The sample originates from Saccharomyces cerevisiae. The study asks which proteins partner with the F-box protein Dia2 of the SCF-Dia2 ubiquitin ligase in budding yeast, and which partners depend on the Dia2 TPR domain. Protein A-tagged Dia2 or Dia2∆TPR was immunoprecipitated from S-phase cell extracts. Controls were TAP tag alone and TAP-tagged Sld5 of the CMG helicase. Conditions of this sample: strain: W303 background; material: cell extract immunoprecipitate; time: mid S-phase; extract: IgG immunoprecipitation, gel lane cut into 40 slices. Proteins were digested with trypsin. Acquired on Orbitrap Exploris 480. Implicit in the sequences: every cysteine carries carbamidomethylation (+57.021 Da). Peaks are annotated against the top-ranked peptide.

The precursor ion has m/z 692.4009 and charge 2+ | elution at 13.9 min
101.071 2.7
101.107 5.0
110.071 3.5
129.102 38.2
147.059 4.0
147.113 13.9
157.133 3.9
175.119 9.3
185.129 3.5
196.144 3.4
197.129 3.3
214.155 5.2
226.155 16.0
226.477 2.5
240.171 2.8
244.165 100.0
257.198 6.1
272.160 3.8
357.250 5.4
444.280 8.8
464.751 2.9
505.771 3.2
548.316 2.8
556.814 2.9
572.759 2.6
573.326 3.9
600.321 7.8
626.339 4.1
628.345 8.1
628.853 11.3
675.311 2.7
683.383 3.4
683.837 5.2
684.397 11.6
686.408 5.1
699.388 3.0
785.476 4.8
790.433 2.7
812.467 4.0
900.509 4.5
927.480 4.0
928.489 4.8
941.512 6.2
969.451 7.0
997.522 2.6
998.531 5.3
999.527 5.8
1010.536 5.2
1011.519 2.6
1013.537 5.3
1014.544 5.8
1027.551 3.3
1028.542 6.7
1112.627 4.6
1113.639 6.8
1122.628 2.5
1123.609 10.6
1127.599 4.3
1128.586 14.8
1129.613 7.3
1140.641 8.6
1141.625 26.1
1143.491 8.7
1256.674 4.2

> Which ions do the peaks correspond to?
147.113 y1, 244.165 y2, 357.250 y3, 444.280 y4, 573.326 y5, 686.408 y6, 785.476 y7, 1127.599 y10, 628.345 y11²⁺, 257.198 b2, 1027.551 b9, 1140.641 b10, 129.102 y1-H2O, 226.155 y2-H2O, 240.171 b2-NH3, 1010.536 b9-NH3, 505.771 b9-NH3²⁺, 1122.628 b10-H2O, 1123.609 b10-NH3, 101.107 a1

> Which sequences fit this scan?
1. KKNNNVLESLPK (near certain, 99%)

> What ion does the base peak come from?
The annotation at m/z 244.165 is y2, which stands for the last 2 residues (PK), charge 1+.

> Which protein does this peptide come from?
Protein DIA2 (DIA2, Q08496), residues 183 to 194.